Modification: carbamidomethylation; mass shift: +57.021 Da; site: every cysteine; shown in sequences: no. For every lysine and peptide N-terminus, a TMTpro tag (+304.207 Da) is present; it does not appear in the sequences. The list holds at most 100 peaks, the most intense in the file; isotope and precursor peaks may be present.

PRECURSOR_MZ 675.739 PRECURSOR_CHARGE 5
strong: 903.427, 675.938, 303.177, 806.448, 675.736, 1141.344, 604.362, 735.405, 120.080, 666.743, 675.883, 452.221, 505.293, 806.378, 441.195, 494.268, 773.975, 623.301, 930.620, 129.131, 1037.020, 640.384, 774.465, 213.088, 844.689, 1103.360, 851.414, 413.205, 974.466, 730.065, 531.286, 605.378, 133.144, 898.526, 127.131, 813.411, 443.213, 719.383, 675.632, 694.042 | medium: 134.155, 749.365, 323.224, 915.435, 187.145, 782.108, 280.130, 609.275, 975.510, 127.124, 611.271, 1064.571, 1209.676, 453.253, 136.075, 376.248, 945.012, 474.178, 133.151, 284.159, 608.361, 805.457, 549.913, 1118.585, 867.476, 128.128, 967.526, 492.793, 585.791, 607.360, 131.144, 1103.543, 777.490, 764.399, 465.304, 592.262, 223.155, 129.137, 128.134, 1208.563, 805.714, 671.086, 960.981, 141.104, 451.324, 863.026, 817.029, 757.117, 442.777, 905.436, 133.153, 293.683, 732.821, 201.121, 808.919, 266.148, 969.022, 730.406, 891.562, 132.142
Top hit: AEVMAPDVEVSLPSVETDVQAPGSMLDGAR - 90%
Modified residues: only the fixed ones
Matched intensity: 43%
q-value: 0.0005
Organism: Homo sapiens
Precursor neutral mass: 3373.659 Da
Stretches of unproven order: P6-L12, P13-Q20, S24-M25, L26-D27, G28-R30
Fragment assignments:
127.12	reporter
127.13	reporter
128.13	reporter
128.13	reporter
129.13	reporter
129.14	reporter
131.14	reporter
132.14	reporter
133.14	reporter
133.15	reporter
133.15	reporter
134.16	reporter
266.15	y5^2
284.16	internal PSV
303.18	y3
376.25	b1
413.21	internal PSVE
441.20	internal PDVE
443.21	y9-H2O^2
452.22	y9^2
505.29	b2
531.29	y5
604.36	b3
675.74	parent^5
675.94	parent^5 M+1
735.41	b4
749.37	y7
806.38	y8
806.45	b5
903.43	y9
915.44	y18^2
974.47	y10

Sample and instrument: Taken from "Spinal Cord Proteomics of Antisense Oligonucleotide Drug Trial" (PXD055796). Source species: Homo sapiens. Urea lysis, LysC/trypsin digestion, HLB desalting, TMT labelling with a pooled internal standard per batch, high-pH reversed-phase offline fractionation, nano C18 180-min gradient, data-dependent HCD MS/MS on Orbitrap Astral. Recorded for this sample: run type: fraction series; material: spinal cord tissue; extract: high-pH reversed-phase peptide fraction; fraction: 60. For digestion, trypsin was used. Spectra were recorded on Orbitrap Astral using HCD fragmentation.